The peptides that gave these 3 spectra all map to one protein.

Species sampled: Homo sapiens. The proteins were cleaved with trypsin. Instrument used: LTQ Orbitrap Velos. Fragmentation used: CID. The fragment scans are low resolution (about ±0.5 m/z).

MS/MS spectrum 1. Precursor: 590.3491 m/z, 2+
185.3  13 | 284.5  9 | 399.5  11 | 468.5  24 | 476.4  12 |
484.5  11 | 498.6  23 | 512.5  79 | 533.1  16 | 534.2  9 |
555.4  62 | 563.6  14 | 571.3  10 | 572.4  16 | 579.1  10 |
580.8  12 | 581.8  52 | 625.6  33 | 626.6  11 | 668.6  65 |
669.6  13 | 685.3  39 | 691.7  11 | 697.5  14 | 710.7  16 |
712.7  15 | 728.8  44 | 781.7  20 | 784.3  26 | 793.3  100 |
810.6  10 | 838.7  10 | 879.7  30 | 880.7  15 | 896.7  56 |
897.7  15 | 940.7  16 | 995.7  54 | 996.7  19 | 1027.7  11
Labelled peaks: 185.3 b2, 284.5 b3, 399.5 b4, 468.5 y4, 484.5 a5, 498.6 y9++, 512.5 b5, 555.4 y5, 581.8 p-H2O++, 625.6 b6, 626.6 b6 isotope, 668.6 y6, 669.6 y6 isotope, 712.7 b7, 781.7 y7, 879.7 y8-NH3, 880.7 y8-NH3 isotope, 896.7 y8, 897.7 y8 isotope, 940.7 b9, 995.7 y9, 996.7 y9 isotope, 1027.7 b10
Proposed sequence: ALVDILSEVSK[Label:13C(6)]
P(correct): 99%

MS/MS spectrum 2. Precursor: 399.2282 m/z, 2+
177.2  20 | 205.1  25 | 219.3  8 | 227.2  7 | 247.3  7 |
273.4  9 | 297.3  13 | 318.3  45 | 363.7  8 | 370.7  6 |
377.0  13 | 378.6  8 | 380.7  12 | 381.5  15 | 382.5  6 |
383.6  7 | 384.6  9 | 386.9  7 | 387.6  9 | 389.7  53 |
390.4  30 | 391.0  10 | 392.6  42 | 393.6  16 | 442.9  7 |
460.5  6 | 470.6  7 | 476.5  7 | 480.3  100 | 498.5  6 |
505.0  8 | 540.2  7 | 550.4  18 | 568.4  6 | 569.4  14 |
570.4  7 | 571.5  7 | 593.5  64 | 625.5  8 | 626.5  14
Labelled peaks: 177.2 a2, 205.1 b2, 297.3 y5++, 318.3 b3, 390.4 p-H2O++, 480.3 y4, 593.5 y5
Proposed sequence: GFLPETK[Label:13C(6)]
P(correct): 95%

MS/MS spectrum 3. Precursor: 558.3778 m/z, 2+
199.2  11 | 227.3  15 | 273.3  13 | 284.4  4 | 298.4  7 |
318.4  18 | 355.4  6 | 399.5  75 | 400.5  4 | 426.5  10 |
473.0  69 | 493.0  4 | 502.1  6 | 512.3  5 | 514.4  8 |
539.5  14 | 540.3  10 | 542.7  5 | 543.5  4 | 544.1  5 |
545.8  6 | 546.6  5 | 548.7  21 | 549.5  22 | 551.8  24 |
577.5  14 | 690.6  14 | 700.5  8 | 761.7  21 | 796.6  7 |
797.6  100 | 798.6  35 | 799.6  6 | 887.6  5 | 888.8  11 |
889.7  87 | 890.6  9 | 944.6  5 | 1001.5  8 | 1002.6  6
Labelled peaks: 199.2 a2, 227.3 b2, 284.4 b3, 355.4 b4, 426.5 b5, 493.0 y10-H2O++, 502.1 y10++, 539.5 b6, 549.5 p-H2O++, 577.5 y5, 690.6 y6, 761.7 y7, 889.7 y9, 890.6 y9 isotope
Proposed sequence: LLGAALPLLTK[Label:13C(6)]
P(correct): 99%

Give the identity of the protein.
Myb-binding protein 1A (MYBBP1A, Q9BQG0).

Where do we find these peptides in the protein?
ALVDILSEVSK (180-190), LLGAALPLLTK (308-318), GFLPETK (1173-1179).

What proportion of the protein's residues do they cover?
2% coverage, from 29 of 1328 residues.